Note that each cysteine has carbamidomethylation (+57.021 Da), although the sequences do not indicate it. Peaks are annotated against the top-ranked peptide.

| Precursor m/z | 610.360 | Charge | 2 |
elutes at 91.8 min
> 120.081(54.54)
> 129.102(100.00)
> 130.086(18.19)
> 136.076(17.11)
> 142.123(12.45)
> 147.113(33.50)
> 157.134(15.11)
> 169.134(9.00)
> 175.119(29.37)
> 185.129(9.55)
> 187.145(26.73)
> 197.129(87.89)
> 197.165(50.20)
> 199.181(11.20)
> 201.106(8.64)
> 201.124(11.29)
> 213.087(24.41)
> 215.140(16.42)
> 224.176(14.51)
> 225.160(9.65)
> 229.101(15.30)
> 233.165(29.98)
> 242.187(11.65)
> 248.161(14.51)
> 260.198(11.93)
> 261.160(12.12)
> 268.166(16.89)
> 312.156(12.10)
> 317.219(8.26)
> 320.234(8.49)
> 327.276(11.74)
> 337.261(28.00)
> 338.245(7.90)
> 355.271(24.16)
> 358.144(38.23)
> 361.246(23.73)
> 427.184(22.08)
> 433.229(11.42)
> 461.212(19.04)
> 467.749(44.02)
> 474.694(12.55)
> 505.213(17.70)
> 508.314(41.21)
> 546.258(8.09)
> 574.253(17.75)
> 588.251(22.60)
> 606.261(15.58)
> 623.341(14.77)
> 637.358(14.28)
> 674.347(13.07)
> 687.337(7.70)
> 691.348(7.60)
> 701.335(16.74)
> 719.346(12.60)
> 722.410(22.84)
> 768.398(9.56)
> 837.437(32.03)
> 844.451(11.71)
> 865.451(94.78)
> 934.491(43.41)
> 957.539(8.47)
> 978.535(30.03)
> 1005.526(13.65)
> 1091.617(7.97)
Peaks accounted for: y1 at 147.113, y2 at 260.198, y3 at 361.246, y4 at 508.314, y5 at 637.358, y6 at 768.398, y7 at 865.451, y7 2+ at 433.229, y8 at 978.535, y9 at 1091.617, b2 at 242.187, b3 at 355.271, y1-H2O at 129.102, y1-NH3 at 130.086, b2-H2O at 224.176, b2-NH3 at 225.160, b3-H2O at 337.261, b3-NH3 at 338.245, a3 at 327.276, internal-PME at 358.144, internal-PMEF at 505.213, internal-PMEFT at 606.261, internal-PMEFTL at 719.346, imm(F) at 120.081
Suggested sequence: KLLPMEFTLK
Reliability: 0.99
Modifications: none | Bonds covered: 9 of 9 | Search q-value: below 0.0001 | Protein: ABC transporter, substrate-binding protein, family 5 (dppA, D5RB36) | Position in protein: 335-344 | Residues the ladder does not order: none
Another precursor seems to contribute: LTAPDVDFLTK/2 at m/z 610.33, with b2 at 215.140, y2 at 248.161, y5 at 623.341, y6 at 722.410, y7 at 837.437, y8 at 934.491, y9 at 1005.526

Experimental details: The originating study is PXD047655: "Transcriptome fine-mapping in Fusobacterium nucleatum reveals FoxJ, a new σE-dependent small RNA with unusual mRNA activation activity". Taxon: Fusobacterium nucleatum subsp. nucleatum ATCC 23726. The sample: strain: ATCC 23726; material: cells; genome: NZ_CP028109.1. enzyme=trypsin. MS/MS on Orbitrap Fusion, fragmentation by HCD.